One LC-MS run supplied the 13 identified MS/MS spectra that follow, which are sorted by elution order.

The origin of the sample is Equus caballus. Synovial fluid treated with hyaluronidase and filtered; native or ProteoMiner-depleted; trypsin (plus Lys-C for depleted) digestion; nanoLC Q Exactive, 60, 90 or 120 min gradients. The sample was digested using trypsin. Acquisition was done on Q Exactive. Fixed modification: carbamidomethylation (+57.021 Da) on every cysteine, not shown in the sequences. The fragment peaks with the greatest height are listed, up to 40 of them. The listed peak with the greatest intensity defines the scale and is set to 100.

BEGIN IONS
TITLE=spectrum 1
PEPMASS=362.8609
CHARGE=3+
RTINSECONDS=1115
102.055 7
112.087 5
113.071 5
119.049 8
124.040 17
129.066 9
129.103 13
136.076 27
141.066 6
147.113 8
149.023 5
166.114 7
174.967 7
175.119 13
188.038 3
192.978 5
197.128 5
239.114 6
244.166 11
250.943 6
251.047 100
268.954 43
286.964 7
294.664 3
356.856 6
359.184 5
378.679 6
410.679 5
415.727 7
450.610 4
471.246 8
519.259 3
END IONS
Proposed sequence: QQLEQERR [90%]
Mods: none
Precursor error: +2.8 ppm
Peak labels: E immonium (102.055); R-NH3 immonium (112.087); y2++ (166.114); y1+ (175.119); b2-H2O+ (239.114); y4++ (294.664); precursor-H2O+++ (356.856); y5++ (359.184); y6++ (415.727); y7-NH3++ (471.246)

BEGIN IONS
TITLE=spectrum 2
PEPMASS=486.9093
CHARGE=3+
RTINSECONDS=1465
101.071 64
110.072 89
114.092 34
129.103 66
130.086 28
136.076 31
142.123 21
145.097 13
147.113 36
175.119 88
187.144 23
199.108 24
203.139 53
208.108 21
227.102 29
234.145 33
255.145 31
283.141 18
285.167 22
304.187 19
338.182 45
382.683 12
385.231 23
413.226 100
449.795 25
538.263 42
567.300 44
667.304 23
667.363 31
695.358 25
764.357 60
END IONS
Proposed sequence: RQQPGQPEYAER [99%]
Mods: none
Precursor error: +3.4 ppm
Peak labels: Q immonium (101.071); Y immonium (136.076); y1+ (175.119); int. PE-CO (199.108); int. PE (227.102); int. QPG (283.141); b2+ (285.167); y6++ (382.683); a3+ (385.231); b3+ (413.226); y4+ (538.263); b5+ (567.300); y5+ (667.304); a6+ (667.363); b6+ (695.358); y6+ (764.357)

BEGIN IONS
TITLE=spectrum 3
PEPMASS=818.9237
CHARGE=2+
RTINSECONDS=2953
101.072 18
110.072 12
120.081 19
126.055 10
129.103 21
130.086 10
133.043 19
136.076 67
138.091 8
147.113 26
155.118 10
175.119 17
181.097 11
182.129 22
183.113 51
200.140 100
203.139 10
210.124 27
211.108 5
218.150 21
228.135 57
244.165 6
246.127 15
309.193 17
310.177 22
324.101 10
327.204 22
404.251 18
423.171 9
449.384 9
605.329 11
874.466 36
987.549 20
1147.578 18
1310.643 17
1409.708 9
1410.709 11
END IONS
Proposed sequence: QVVYCIGGENLSVAK [99%]
Mods: only the fixed ones
Precursor error: +2.3 ppm
Peak labels: a1+ (101.072); y1-H2O+ (129.103); y1-NH3+ (130.086); C(cam) immonium (133.043); Y immonium (136.076); y1+ (147.113); a2+ (200.140); b2-H2O+ (210.124); b2-NH3+ (211.108); y2+ (218.150); b2+ (228.135); b3-H2O+ (309.193); b3-NH3+ (310.177); int. YC (324.101); b3+ (327.204); y4+ (404.251); int. VYC (423.171); y9+ (874.466); y10+ (987.549); y11+ (1147.578); y12+ (1310.643); y13+ (1409.708); y13+ M+1 (1410.709)

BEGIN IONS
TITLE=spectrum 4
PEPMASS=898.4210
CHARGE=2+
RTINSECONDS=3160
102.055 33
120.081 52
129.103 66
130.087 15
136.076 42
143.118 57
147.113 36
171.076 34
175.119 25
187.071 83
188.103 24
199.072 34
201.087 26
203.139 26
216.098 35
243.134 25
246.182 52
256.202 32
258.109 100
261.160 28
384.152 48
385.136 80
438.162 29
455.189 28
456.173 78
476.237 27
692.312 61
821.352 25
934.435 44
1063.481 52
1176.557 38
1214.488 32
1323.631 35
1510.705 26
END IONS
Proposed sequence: QSGEAFIELESEDDVK [99%]
Mods: none
Precursor error: +6.4 ppm
Peak labels: E immonium (102.055); F immonium (120.081); y1-H2O+ (129.103); y1-NH3+ (130.087); y1+ (147.113); int. GE (187.071); a2+ (188.103); b2-NH3+ (199.072); int. EA (201.087); b2+ (216.098); int. IE (243.134); y2+ (246.182); int. GEA (258.109); int. FI (261.160); b4-H2O+ (384.152); b4-NH3+ (385.136); b5-H2O+ (455.189); b5-NH3+ (456.173); y4+ (476.237); y6+ (692.312); y7+ (821.352); y8+ (934.435); y9+ (1063.481); y10+ (1176.557); y11+ (1323.631)

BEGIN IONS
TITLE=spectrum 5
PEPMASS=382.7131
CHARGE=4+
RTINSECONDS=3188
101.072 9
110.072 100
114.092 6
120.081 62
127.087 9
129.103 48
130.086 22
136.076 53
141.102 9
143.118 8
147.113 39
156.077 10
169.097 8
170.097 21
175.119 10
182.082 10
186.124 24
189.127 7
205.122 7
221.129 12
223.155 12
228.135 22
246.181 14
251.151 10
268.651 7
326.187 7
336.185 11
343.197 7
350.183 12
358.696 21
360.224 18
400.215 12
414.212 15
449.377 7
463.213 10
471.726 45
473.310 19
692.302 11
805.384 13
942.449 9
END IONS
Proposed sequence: HLREYQDLLNVK [99%]
Mods: none
Precursor error: +1.8 ppm
Peak labels: Q immonium (101.072); H immonium (110.072); y1-H2O+ (129.103); y1-NH3+ (130.086); Y immonium (136.076); y1+ (147.113); a2+ (223.155); int. LN (228.135); y2+ (246.181); b2+ (251.151); b4++ (268.651); y3-NH3+ (343.197); b5++ (350.183); y3+ (360.224); b6++ (414.212); b7-NH3++ (463.213); b7++ (471.726); y4+ (473.310); b7+ (942.449)

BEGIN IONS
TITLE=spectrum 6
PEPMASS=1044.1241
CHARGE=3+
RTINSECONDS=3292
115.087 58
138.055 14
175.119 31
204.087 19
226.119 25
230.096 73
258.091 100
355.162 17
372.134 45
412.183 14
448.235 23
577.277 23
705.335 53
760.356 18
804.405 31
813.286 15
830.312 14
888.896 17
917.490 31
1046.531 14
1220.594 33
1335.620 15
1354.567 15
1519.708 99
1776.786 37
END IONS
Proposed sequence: QGEGSPCNPQEGLPCPSDSSELVQECLR [90%]
Mods: only the fixed ones
Precursor error: +2.1 ppm
Peak labels: y1+ (175.119); int. PQ (226.119); int. PC-CO (230.096); int. PC (258.091); int. PQE (355.162); int. PCN (372.134); int. PQEG (412.183); y3+ (448.235); y4+ (577.277); y5+ (705.335); y13++ (760.356); y6+ (804.405); b8-NH3+ (813.286); b8+ (830.312); y15++ (888.896); y7+ (917.490); y8+ (1046.531); y10+ (1220.594); y11+ (1335.620); b13+ (1354.567); y13+ (1519.708); y15+ (1776.786)

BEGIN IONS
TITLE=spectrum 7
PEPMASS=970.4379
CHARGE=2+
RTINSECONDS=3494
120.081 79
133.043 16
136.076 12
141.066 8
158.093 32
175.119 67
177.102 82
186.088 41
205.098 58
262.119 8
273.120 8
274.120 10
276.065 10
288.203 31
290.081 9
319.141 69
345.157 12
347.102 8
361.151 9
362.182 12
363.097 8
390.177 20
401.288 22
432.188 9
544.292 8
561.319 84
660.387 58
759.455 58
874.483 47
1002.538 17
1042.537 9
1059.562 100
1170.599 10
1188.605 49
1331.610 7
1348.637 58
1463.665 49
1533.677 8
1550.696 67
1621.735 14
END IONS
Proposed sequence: GFNASDCEGQDVVCLLR [99%]
Mods: only the fixed ones
Precursor error: +2.5 ppm
Peak labels: F immonium (120.081); C(cam) immonium (133.043); y1-NH3+ (158.093); y1+ (175.119); a2+ (177.102); int. NA (186.088); b2+ (205.098); int. FN (262.119); int. NAS (273.120); int. CL (274.120); int. DC (276.065); y2+ (288.203); int. CE (290.081); b3+ (319.141); int. CEG (347.102); a4+ (362.182); int. SDC (363.097); b4+ (390.177); y3+ (401.288); y4-NH3+ (544.292); y4+ (561.319); y5+ (660.387); y6+ (759.455); y7+ (874.483); y8+ (1002.538); y9-NH3+ (1042.537); y9+ (1059.562); y10-H2O+ (1170.599); y10+ (1188.605); y11-NH3+ (1331.610); y11+ (1348.637); y12+ (1463.665); y13-NH3+ (1533.677); y13+ (1550.696); y14+ (1621.735)

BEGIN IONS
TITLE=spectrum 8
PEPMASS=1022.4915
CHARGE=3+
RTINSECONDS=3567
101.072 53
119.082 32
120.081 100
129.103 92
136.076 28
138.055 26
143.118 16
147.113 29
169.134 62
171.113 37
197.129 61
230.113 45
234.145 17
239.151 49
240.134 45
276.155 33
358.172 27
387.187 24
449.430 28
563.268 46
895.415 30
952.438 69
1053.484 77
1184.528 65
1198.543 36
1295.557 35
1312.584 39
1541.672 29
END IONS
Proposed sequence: QKPDGVFQEDAPVITQQMTGGFQSAEEK [90%]
Mods: none
Precursor error: +2.6 ppm
Peak labels: a1+ (101.072); b2-H2O++ (120.081); y1-H2O+ (129.103); y1+ (147.113); int. PV-CO (169.134); int. PV (197.129); int. TQ (230.113); b2-H2O+ (239.151); b2-NH3+ (240.134); y2+ (276.155); int. TQQ (358.172); y3-H2O+ (387.187); y5+ (563.268); y8+ (895.415); y9+ (952.438); y10+ (1053.484); y11+ (1184.528); b11-NH3+ (1198.543); y12-NH3+ (1295.557); y12+ (1312.584)

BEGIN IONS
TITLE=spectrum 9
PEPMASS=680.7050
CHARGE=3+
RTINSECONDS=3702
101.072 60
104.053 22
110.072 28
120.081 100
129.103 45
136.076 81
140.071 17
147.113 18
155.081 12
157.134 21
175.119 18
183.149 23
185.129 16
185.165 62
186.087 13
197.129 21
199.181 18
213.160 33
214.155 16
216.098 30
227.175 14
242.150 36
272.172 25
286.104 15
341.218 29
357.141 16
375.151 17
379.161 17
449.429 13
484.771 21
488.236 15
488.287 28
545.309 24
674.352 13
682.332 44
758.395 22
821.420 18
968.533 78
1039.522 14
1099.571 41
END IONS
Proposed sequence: VLQLSDTAIMPISYHVPR [90%]
Mods: none
Precursor error: +2.8 ppm
Peak labels: Q immonium (101.072); M immonium (104.053); H immonium (110.072); Y immonium (136.076); y1+ (175.119); a2+ (185.165); b2+ (213.160); y2+ (272.172); b3+ (341.218); int. SDTA (375.151); y8++ (484.771); y6+ (758.395); y8+ (968.533); y9+ (1099.571)

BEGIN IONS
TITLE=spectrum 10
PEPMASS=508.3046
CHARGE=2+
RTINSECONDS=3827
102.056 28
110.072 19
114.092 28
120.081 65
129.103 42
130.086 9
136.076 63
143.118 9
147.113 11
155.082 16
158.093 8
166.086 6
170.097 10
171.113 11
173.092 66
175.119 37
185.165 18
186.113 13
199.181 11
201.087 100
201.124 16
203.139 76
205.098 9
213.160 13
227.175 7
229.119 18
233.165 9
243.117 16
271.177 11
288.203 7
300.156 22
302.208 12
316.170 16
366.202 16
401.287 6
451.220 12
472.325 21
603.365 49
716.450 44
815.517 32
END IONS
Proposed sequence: AEVLMALLR [99%]
Mods: none
Precursor error: +5.0 ppm
Peak labels: E immonium (102.056); y1-NH3+ (158.093); a2+ (173.092); y1+ (175.119); int. VL-CO (185.165); int. LL-CO (199.181); b2+ (201.087); int. EV-CO (201.124); int. VL (213.160); int. LL (227.175); int. EV (229.119); y2-NH3+ (271.177); y2+ (288.203); b3+ (300.156); int. LMA (316.170); y3+ (401.287); y4+ (472.325); y5+ (603.365); y6+ (716.450); y7+ (815.517)

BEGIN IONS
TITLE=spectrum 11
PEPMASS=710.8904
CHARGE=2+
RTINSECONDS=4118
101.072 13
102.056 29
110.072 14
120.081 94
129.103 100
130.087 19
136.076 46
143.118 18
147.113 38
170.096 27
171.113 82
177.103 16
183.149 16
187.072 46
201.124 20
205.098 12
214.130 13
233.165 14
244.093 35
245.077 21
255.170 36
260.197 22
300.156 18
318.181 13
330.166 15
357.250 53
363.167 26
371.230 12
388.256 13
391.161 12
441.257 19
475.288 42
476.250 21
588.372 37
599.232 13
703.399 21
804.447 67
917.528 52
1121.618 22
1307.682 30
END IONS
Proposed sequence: IGEGFLTDLSQLK [99%]
Mods: none
Precursor error: +3.7 ppm
Peak labels: Q immonium (101.072); E immonium (102.056); F immonium (120.081); y1-H2O+ (129.103); y1-NH3+ (130.087); a2+ (143.118); y1+ (147.113); b2+ (171.113); int. GF-CO (177.103); int. GE (187.072); int. LS (201.124); int. GF (205.098); int. GEG (244.093); y2+ (260.197); b3+ (300.156); int. GFL (318.181); int. LTD (330.166); y3-NH3+ (371.230); y3+ (388.256); int. GEGF (391.161); y4+ (475.288); y5+ (588.372); y6+ (703.399); y7+ (804.447); y8+ (917.528); y10+ (1121.618); y12+ (1307.682)

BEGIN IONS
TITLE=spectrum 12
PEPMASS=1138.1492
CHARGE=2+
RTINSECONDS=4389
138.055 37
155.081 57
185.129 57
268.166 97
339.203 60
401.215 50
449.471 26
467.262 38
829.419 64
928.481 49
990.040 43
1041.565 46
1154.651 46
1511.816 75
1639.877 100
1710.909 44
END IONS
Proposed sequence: IALPGLAGAGNSVLLVSNLNPER [90%]
Mods: none
Precursor error: +6.3 ppm
Peak labels: int. PG (155.081); b2+ (185.129); int. LPG (268.166); int. ALPG (339.203); y3+ (401.215); int. PGLAGA (467.262); y7+ (829.419); y8+ (928.481); y9+ (1041.565); y10+ (1154.651); y14+ (1511.816); y16+ (1639.877); y17+ (1710.909)

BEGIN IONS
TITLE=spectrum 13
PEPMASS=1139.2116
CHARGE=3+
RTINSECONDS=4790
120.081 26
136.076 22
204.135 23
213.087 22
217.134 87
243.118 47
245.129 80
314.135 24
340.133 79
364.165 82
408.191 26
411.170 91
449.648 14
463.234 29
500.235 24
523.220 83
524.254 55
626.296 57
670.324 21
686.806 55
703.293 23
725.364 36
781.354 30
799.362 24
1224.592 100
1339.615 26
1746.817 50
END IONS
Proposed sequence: EPMALQELDSSNGALLPFYDPDTSVVYVCGK [90%]
Mods: only the fixed ones
Precursor error: +3.8 ppm
Peak labels: F immonium (120.081); Y immonium (136.076); y2+ (204.135); int. DP (213.087); int. PF-CO (217.134); int. PF (245.129); int. PDT (314.135); b3-H2O+ (340.133); y3+ (364.165); int. PFY (408.191); b4-H2O+ (411.170); y4+ (463.234); int. PDTSV (500.235); int. PFYD (523.220); b5-H2O+ (524.254); y5+ (626.296); b6+ (670.324); y6+ (725.364); b7-H2O+ (781.354); b7+ (799.362); y11+ (1224.592); y12+ (1339.615); y15+ (1746.817)